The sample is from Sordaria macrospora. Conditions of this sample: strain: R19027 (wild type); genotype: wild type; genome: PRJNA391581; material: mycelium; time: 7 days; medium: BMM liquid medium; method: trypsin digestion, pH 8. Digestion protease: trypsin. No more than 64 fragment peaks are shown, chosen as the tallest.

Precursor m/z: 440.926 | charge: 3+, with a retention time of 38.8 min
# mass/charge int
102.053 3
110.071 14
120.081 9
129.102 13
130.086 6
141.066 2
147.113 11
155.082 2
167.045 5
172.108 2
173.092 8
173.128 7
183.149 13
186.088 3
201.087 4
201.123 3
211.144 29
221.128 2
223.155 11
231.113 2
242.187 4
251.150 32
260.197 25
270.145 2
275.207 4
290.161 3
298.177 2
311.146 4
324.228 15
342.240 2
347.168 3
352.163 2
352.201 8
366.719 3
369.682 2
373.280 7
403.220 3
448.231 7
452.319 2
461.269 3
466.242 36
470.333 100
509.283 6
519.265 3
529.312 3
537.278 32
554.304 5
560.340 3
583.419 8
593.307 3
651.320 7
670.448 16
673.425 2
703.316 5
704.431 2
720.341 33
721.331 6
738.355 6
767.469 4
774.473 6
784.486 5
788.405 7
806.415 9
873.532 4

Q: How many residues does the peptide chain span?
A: The peptide is 12 residues long.

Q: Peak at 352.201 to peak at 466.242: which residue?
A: Taking the difference yields 114.041, in agreement with asparagine (N), residue mass 114.043.

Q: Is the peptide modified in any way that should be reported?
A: No modifications to list.

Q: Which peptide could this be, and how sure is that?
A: HLTNANSLPLLK (confident, 99%)

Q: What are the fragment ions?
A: 110.071 = imm H | 129.102 = y1-H2O | 130.086 = y1-NH3 | 147.113 = y1 | 173.128 = SL-CO internal | 183.149 = LP-CO internal | 186.088 = NA internal | 201.123 = SL internal | 211.144 = LP internal | 223.155 = a2 | 242.187 = y2-H2O | 251.150 = b2 | 260.197 = y2 | 298.177 = SLP internal | 324.228 = LPL internal | 352.201 = b3 | 369.682 = b7^2 | 373.280 = y3 | 448.231 = b4-H2O | 466.242 = b4 | 470.333 = y4 | 509.283 = a5 | 519.265 = b5-H2O | 537.278 = b5 | 583.419 = y5 | 651.320 = b6 | 670.448 = y6 | 720.341 = b7-H2O | 721.331 = b7-NH3 | 738.355 = b7 | 767.469 = y7-NH3 | 784.486 = y7
Likely co-fragmented peptide: AEFTVTLVADKK (3+, m/z 441.25): 201.087 = b2 | 275.207 = y2 | 461.269 = y4 | 560.340 = y5 | 673.425 = y6 | 774.473 = y7